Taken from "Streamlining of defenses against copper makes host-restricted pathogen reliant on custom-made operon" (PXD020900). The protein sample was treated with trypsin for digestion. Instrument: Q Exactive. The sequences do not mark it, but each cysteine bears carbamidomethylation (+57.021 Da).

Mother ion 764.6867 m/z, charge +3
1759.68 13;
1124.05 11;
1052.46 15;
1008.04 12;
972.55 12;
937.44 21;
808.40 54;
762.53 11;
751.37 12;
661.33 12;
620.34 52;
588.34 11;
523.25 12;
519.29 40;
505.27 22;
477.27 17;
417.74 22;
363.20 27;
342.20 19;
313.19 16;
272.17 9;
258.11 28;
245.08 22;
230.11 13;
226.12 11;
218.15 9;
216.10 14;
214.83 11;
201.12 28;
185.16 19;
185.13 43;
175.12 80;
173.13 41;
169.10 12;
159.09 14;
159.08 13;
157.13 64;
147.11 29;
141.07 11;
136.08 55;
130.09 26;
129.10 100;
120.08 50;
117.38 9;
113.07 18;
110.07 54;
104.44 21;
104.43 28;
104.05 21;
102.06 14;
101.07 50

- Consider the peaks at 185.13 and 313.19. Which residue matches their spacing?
  Peak-to-peak difference 128.06; matches glutamine (Q), residue mass 128.06.

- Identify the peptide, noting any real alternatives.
  ALQEYKDYAGTDEGMTGVSTR
Probability: 99%

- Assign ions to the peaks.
  175.12 is y1, 363.20 is y3, 519.29 is y5, 620.34 is y6, 751.37 is y7, 808.40 is y8, 937.44 is y9, 1052.46 is y10, 185.13 is b2, 313.19 is b3, 157.13 is a2, 230.11 is int. AGT, 101.07 is imm Q, 102.06 is imm E, 104.05 is imm M, 136.08 is imm Y

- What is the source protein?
  N-acetyltransferase YedL (L490_4162, A0ABR4RII4), residues 399 to 419.